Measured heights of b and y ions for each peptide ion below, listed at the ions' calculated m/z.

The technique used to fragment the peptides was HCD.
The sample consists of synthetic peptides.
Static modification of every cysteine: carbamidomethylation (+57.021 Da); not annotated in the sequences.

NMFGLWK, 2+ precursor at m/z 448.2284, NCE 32
147.11 = 31 <y1>
246.09 = 16 <b2>
325.69 = 2 <y5++>
333.19 = 89 <y2>
393.16 = 6 <b3>
446.28 = 12 <y3>
450.18 = 1 <b4>
503.30 = 100 <y4>
650.37 = 98 <y5>
781.41 = 9 <y6>

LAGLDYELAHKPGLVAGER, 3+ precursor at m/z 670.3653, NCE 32
175.12 = 8 <y1>
185.13 = 35 <b2>
242.15 = 33 <b3>
304.16 = 1 <y2>
355.23 = 2 <b4>
361.18 = 3 <y3>
399.73 = 6 <y8++>
432.22 = 8 <y4>
463.77 = 7 <y9++>
470.26 = 3 <b5>
531.29 = 6 <y5>
532.30 = 10 <y10++>
567.82 = 8 <y11++>
606.32 = 1 <b11++>
624.36 = 12 <y12++>
644.37 = 2 <y6>
688.89 = 12 <y13++>
701.39 = 5 <y7>
762.37 = 4 <b7>
770.42 = 27 <y14++>
798.45 = 100 <y8>
827.93 = 47 <y15++>
875.45 = 1 <b8>
884.47 = 8 <y16++>
912.98 = 76 <y17++>
926.54 = 22 <y9>
948.50 = 39 <y18++>
1063.60 = 17 <y10>
1083.55 = 1 <b10>
1134.64 = 9 <y11>
1211.64 = 1 <b11>
1247.72 = 3 <y12>
1376.76 = 1 <y13>

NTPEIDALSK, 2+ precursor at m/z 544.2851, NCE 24
147.11 = 1 <y1>
216.10 = 26 <b2>
234.14 = 1 <y2>
347.23 = 1 <y3>
418.27 = 2 <y4>
436.74 = 100 <y8++>
487.26 = 6 <y9++>
533.29 = 2 <y5>
646.38 = 5 <y6>
775.42 = 4 <y7>
872.47 = 75 <y8>

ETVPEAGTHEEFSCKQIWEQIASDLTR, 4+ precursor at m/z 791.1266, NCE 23
175.12 = 3 <y1>
231.10 = 19 <b2>
276.17 = 3 <y2>
296.16 = 1 <y5++>
330.17 = 15 <b3>
331.68 = 3 <y6++>
388.22 = 5 <y7++>
389.25 = 5 <y3>
452.25 = 4 <y8++>
504.28 = 7 <y4>
516.77 = 2 <y9++>
556.26 = 1 <b5>
591.31 = 29 <y5>
609.81 = 1 <y10++>
627.30 = 1 <b6>
661.33 = 1 <y16+++>
662.35 = 57 <y6>
666.35 = 1 <y11++>
704.35 = 5 <y17+++>
730.38 = 1 <y12++>
753.67 = 1 <b19+++>
775.43 = 16 <y7>
793.05 = 1 <y19+++>
794.43 = 1 <y13++>
796.36 = 2 <b20+++>
834.05 = 2 <b21+++>
869.41 = 6 <y22+++>
874.44 = 1 <y14++>
903.49 = 9 <y8>
912.43 = 5 <y23+++>
917.96 = 2 <y15++>
944.78 = 100 <y24+++>
977.80 = 7 <y25+++>
991.49 = 1 <y16++>
1032.53 = 5 <y9>
1056.01 = 1 <y17++>
1120.54 = 1 <y18++>
1194.03 = 2 <b20++>
1218.61 = 3 <y10>
1331.70 = 1 <y11>

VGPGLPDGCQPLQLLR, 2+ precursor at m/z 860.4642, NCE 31
157.10 = 1 <b2>
175.12 = 5 <y1>
254.15 = 1 <b3>
288.20 = 2 <y2>
311.17 = 8 <b4>
401.29 = 3 <y3>
424.26 = 11 <b5>
529.35 = 3 <y4>
636.34 = 1 <b7>
642.43 = 1 <y5>
648.84 = 25 <y11++>
705.38 = 4 <y12++>
739.48 = 17 <y6>
782.42 = 14 <y14++>
810.93 = 3 <y15++>
853.39 = 1 <b9>
867.54 = 4 <y7>
981.45 = 1 <b10>
1027.57 = 3 <y8>
1084.59 = 25 <y9>
1199.62 = 8 <y10>
1296.67 = 100 <y11>
1409.76 = 2 <y12>
1466.78 = 4 <y13>

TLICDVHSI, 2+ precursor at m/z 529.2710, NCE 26
132.10 = 32 <y1>
215.14 = 79 <b2>
219.13 = 16 <y2>
228.13 = 15 <y4++>
328.22 = 12 <b3>
356.19 = 16 <y3>
422.21 = 32 <y7++>
455.26 = 13 <y4>
570.29 = 16 <y5>
730.32 = 73 <y6>
843.40 = 100 <y7>

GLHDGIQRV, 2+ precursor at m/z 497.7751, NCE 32
118.09 = 3 <y1>
171.11 = 2 <b2>
274.19 = 3 <y2>
297.16 = 1 <b6++>
308.17 = 16 <b3>
402.25 = 6 <y3>
412.72 = 100 <y7++>
423.20 = 10 <b4>
439.24 = 5 <b8++>
469.26 = 5 <y8++>
515.33 = 4 <y4>
572.35 = 45 <y5>
593.30 = 3 <b6>
687.38 = 65 <y6>
721.36 = 1 <b7>
824.44 = 14 <y7>

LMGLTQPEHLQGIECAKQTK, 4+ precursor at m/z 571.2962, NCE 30
147.11 = 2 <y1>
245.13 = 14 <b2>
248.16 = 3 <y2>
302.15 = 14 <b3>
368.19 = 1 <y6++>
376.22 = 3 <y3>
415.24 = 1 <b4>
432.72 = 2 <y7++>
504.31 = 1 <y4>
517.77 = 4 <y9++>
546.95 = 13 <y14+++>
575.35 = 3 <y5>
581.80 = 2 <y10++>
623.32 = 12 <y16+++>
638.34 = 4 <y11++>
653.33 = 1 <b12++>
661.01 = 4 <y17+++>
680.02 = 24 <y18+++>
706.87 = 9 <y12++>
723.70 = 6 <y19+++>
735.38 = 5 <y6>
771.39 = 2 <y13++>
774.40 = 1 <b14++>
819.92 = 100 <y14++>
864.42 = 6 <y7>
883.95 = 5 <y15++>
934.47 = 22 <y16++>
977.51 = 2 <y8>
1019.52 = 4 <y18++>
1034.53 = 5 <y9>
1162.59 = 2 <y10>
1275.67 = 2 <y11>

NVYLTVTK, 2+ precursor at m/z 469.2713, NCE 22
147.11 = 1 <y1>
214.12 = 35 <b2>
248.16 = 3 <y2>
347.23 = 2 <y3>
362.72 = 2 <y6++>
377.18 = 5 <b3>
412.25 = 3 <y7++>
448.28 = 7 <y4>
490.27 = 1 <b4>
561.36 = 14 <y5>
591.31 = 1 <b5>
690.38 = 1 <b6>
724.42 = 100 <y6>
791.43 = 1 <b7>
823.49 = 2 <y7>

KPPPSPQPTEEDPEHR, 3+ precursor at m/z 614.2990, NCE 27
156.59 = 2 <y2++>
175.12 = 7 <y1>
226.15 = 31 <b2>
269.64 = 37 <y4++>
302.68 = 4 <b6++>
312.18 = 13 <y2>
323.21 = 2 <b3>
327.15 = 11 <y5++>
366.71 = 16 <b7++>
391.68 = 6 <y6++>
415.23 = 5 <b8++>
420.26 = 1 <b4>
441.22 = 3 <y3>
456.20 = 6 <y7++>
465.76 = 12 <b9++>
506.72 = 3 <y8++>
507.29 = 28 <b5>
530.28 = 10 <b10++>
538.27 = 79 <y4>
555.25 = 100 <y9++>
594.80 = 6 <b11++>
652.31 = 16 <b12++>
653.30 = 24 <y5>
667.80 = 9 <y11++>
711.32 = 3 <y12++>
732.40 = 83 <b7>
759.84 = 13 <y13++>
782.34 = 29 <y6>
808.37 = 99 <y14++>
833.89 = 2 <b15++>
856.90 = 23 <y15++>
911.39 = 34 <y7>
930.50 = 6 <b9>
1012.43 = 15 <y8>
1059.55 = 5 <b10>
1109.49 = 46 <y9>
1188.59 = 2 <b11>
1303.62 = 9 <b12>
1529.71 = 1 <b14>